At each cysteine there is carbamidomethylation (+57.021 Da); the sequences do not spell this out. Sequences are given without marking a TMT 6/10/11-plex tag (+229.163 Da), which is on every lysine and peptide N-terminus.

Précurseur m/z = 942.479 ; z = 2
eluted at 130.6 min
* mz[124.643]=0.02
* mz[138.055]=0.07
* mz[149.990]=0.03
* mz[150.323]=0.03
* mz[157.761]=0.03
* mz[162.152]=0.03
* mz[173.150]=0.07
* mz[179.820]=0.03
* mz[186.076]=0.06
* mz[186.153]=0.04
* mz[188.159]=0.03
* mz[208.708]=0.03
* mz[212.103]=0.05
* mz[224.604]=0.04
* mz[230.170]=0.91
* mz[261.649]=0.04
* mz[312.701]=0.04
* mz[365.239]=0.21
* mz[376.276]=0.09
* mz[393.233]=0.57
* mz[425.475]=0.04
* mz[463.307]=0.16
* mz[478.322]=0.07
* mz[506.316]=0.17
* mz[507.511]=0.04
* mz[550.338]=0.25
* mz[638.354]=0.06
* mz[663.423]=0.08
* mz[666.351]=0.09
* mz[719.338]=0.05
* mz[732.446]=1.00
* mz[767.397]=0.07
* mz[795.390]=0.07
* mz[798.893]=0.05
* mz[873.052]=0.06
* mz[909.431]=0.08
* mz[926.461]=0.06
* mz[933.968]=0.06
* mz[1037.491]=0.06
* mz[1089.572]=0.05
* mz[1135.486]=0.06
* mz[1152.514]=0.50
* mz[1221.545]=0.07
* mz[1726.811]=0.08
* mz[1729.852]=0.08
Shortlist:
1) YICENQDS[-18.0106]ISSK | strong
Formula: C75[13C]8H132N18[15N]2O27S
Matched intensity: 81%
Bond coverage: 11 of 11
Protein match: Albumin (ALB, P02768)
Taxon: Homo sapiens
Order taken from the database: none
Assigned peaks:
732.446,y5
230.170,cleaved tag
393.233,b1
1152.514,b7
550.338,y3
365.239,a1
506.316,b2
463.307,y2
666.351,b3
376.276,y1
909.431,b5
663.423,y4
1221.545,b8
767.397,a4
478.322,a2
795.390,b4
1037.491,b6
933.968,precursor-17^2
1135.486,b7-17
638.354,a3
1089.572,y8

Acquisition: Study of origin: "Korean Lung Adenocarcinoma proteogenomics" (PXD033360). The biological material was derived from Homo sapiens. Recorded for this sample: material: lung tissue; clinical group: never-smoker lung adenocarcinoma without EGFR or ALK alteration; extract: tryptic peptides, high-pH reversed-phase fraction, global proteome; fraction: 12. Digestion: trypsin. Instrument: Q Exactive, HCD.